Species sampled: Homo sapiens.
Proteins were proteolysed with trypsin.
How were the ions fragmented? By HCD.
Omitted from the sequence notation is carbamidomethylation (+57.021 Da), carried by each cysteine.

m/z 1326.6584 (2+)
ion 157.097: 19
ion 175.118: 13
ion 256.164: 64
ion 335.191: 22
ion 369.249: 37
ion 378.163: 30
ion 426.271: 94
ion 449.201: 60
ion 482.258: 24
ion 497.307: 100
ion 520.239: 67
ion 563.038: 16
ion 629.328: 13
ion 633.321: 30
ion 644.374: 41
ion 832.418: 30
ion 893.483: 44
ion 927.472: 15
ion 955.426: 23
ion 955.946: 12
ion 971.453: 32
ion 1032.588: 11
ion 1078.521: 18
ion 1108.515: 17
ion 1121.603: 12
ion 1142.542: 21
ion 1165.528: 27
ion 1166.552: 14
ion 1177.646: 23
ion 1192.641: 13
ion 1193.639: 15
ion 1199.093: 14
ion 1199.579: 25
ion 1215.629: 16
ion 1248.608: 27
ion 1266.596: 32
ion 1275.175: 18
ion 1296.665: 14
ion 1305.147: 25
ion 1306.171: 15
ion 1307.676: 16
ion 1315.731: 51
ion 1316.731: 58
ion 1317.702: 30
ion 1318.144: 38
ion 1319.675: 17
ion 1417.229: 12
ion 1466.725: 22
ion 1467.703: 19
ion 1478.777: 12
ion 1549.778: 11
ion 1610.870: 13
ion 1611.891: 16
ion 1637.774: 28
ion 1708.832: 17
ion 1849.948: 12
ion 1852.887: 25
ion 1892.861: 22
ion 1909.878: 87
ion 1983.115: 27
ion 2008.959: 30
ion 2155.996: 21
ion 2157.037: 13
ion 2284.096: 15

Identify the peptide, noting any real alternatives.
(carb)-LVLGAFVGGSAGNSLTGHNNNFFSTK (99%)

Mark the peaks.
157.097 b(1) | 256.164 b(2) | 335.191 y(3) | 369.249 b(3) | 426.271 b(4) | 482.258 y(4) | 497.307 b(5) | 629.328 y(5) | 644.374 b(6) | 832.418 b(18)-18^2 | 955.426 y(19)^2 | 971.453 y(8) | 1078.521 y(21)^2 | 1108.515 y(9) | 1142.542 y(23)^2 | 1165.528 y(10) | 1199.093 y(24)^2 | 1248.608 y(25)^2 | 1266.596 y(11) | 1318.144 parent-17^2 | 1466.725 y(13) | 1637.774 y(15) | 1708.832 y(16) | 1852.887 y(18) | 1892.861 y(19)-17 | 1909.878 y(19) | 2008.959 y(20) | 2155.996 y(21) | 2284.096 y(23)

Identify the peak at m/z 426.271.
The signal at m/z 426.271 corresponds to b(4), namely the first 4 residues (LVLG), charge 1+.

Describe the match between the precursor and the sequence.
Calc. m/z 1326.6619, error -2.6 ppm.

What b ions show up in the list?
b1, b2, b3, b4, b5 and b6.